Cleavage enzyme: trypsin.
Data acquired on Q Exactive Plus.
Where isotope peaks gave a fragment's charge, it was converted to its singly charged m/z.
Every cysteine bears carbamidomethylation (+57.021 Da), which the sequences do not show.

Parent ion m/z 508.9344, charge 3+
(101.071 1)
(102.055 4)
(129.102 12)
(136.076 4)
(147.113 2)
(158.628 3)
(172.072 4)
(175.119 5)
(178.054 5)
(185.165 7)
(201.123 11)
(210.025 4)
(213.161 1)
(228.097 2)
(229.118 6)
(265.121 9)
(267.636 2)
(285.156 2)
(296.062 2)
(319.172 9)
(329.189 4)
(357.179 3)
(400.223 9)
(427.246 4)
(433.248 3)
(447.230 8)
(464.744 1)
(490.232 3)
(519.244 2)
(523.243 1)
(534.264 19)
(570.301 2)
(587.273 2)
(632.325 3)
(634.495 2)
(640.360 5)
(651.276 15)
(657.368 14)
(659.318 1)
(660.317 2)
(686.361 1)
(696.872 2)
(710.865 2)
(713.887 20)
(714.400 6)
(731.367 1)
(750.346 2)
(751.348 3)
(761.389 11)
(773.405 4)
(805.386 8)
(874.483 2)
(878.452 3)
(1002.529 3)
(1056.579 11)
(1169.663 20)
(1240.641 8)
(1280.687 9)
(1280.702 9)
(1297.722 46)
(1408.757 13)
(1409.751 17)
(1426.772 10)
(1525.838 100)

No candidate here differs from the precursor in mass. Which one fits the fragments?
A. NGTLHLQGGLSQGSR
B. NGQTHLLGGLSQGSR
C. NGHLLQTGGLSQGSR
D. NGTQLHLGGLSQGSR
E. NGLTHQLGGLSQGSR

E, sequence NGLTHQLGGLSQGSR. Count the b and y ions that match: 11 for A, 10 for B, 9 for C, 10 for D and 14 for E.

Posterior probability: 0.99
Marked peaks: [(175.119, "y1"), (319.172, "y3"), (447.230, "y4"), (534.264, "y5"), (267.636, "y5++"), (761.389, "y8"), (874.483, "y9"), (1002.529, "y10"), (570.301, "y11++"), (1240.641, "y12"), (172.072, "b2"), (285.156, "b3"), (878.452, "b9"), (632.325, "b13++"), (686.361, "y7-H2O"), (696.872, "y14-H2O++"), (101.071, "imm Q")]